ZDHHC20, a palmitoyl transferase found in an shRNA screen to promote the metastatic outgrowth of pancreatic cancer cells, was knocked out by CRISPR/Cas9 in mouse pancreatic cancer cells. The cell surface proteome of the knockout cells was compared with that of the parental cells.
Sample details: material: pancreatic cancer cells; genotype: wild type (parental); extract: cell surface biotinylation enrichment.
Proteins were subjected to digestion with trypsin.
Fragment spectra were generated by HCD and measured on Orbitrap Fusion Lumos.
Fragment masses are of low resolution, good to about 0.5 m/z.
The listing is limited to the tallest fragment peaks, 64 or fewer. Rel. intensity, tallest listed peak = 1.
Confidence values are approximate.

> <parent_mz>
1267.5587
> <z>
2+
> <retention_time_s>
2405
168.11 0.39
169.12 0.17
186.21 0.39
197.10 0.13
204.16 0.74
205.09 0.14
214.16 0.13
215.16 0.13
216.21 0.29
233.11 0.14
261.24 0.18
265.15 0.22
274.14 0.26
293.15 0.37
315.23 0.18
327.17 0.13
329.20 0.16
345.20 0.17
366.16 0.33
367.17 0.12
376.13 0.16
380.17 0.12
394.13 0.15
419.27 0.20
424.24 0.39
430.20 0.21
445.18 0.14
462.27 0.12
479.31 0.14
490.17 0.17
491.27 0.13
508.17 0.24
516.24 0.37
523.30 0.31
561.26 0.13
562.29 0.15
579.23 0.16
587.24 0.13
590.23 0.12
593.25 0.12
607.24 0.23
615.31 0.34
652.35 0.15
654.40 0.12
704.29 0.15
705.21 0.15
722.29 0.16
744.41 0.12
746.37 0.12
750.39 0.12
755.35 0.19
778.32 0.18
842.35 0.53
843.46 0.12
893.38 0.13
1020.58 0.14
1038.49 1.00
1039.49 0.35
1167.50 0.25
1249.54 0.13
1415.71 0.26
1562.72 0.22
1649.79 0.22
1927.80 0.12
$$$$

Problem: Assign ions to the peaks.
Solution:
m/z 261.24: y2 +NK
m/z 424.24: y3 +Y
m/z 523.30: y4 +V
m/z 652.35: y5 +E
m/z 755.35: y6 +C
m/z 842.35: y7 +S
m/z 1038.49: y9 +PV
m/z 1167.50: y10 +E
m/z 1415.71: y12 +FT
m/z 1562.72: y13 +F
m/z 1649.79: y14 +S
m/z 1927.80: y16 +DY
m/z 293.15: b2 +YE
m/z 394.13: b3 +T
m/z 508.17: b4 +N
m/z 607.24: b5 +V
m/z 722.29: b6 +D
m/z 1020.58: y9-H2O
m/z 376.13: b3-H2O
m/z 490.17: b4-H2O
m/z 590.23: b5-NH3
m/z 704.29: b6-H2O
m/z 705.21: b6-NH3
m/z 1249.54: b10-NH3
m/z 265.15: a2
m/z 366.16: a3
m/z 579.23: a5
m/z 843.46: y7 isotope
m/z 1039.49: y9 isotope

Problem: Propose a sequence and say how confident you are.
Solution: YETNVDYSFFTEPVSCEVYNK, probability 0.99

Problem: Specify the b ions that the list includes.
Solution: b2, b3, b4, b5 and b6.

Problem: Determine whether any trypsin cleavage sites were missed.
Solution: Missed cleavages: none.

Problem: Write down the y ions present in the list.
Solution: y2, y3, y4, y5, y6, y7, y9, y10, y12, y13, y14 and y16.

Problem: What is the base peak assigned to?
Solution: The peak at m/z 1038.49 belongs to y9, i.e. the last 9 residues (PVSCEVYNK), charge 1+.